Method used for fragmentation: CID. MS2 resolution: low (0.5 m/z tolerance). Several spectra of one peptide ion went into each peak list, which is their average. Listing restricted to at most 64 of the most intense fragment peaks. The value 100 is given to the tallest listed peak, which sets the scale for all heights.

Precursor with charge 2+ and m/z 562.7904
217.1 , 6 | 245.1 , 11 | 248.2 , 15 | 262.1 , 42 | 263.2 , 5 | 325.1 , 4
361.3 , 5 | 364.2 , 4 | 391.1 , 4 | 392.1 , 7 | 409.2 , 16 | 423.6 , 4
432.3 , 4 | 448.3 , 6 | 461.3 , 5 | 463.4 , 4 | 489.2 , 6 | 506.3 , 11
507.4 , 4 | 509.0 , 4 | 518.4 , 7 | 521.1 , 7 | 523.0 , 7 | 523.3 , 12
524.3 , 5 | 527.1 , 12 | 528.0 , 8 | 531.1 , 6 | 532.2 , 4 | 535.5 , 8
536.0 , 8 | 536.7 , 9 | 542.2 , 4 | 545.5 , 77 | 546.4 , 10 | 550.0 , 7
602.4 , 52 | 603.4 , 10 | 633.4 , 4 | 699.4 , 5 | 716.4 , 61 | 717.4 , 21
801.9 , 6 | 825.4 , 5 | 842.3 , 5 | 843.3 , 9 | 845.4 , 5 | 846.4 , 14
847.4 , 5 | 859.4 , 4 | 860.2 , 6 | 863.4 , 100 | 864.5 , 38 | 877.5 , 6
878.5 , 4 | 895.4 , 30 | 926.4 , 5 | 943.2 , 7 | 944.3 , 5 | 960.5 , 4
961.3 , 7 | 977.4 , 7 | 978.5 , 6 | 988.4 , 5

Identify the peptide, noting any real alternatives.
FNFNGPSLTK
Probability: 99%

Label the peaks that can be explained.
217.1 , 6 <?> | 245.1 , 11 <b2-NH3> | 248.2 , 15 <y2> | 262.1 , 42 <b2> | 263.2 , 5 <?> | 325.1 , 4 <?>
361.3 , 5 <y3> | 364.2 , 4 <?> | 391.1 , 4 <b3-H2O> | 392.1 , 7 <b3-NH3> | 409.2 , 16 <b3> | 423.6 , 4 <?>
432.3 , 4 <y8²⁺> | 448.3 , 6 <y4> | 461.3 , 5 <?> | 463.4 , 4 <?> | 489.2 , 6 <?> | 506.3 , 11 <b4-NH3>
507.4 , 4 <b4-NH3 13C> | 509.0 , 4 <?> | 518.4 , 7 <?> | 521.1 , 7 <?> | 523.0 , 7 <?> | 523.3 , 12 <b4>
524.3 , 5 <b4 13C> | 527.1 , 12 <?> | 528.0 , 8 <?> | 531.1 , 6 <?> | 532.2 , 4 <?> | 535.5 , 8 <?>
536.0 , 8 <?> | 536.7 , 9 <?> | 542.2 , 4 <?> | 545.5 , 77 <y5> | 546.4 , 10 <y5 13C> | 550.0 , 7 <?>
602.4 , 52 <y6> | 603.4 , 10 <y6 13C> | 633.4 , 4 <?> | 699.4 , 5 <y7-NH3> | 716.4 , 61 <y7> | 717.4 , 21 <y7 13C>
801.9 , 6 <?> | 825.4 , 5 <?> | 842.3 , 5 <?> | 843.3 , 9 <?> | 845.4 , 5 <y8-H2O> | 846.4 , 14 <y8-NH3>
847.4 , 5 <y8-NH3 13C> | 859.4 , 4 <b8-H2O> | 860.2 , 6 <?> | 863.4 , 100 <y8> | 864.5 , 38 <y8 13C> | 877.5 , 6 <b8>
878.5 , 4 <b8 13C> | 895.4 , 30 <?> | 926.4 , 5 <?> | 943.2 , 7 <?> | 944.3 , 5 <?> | 960.5 , 4 <?>
961.3 , 7 <?> | 977.4 , 7 <?> | 978.5 , 6 <b9> | 988.4 , 5 <?>

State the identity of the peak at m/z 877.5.
The peak at m/z 877.5 is the ion b8, which here means the first 8 residues (FNFNGPSL), charge 1+.

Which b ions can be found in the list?
b2, b3, b4, b8 and b9.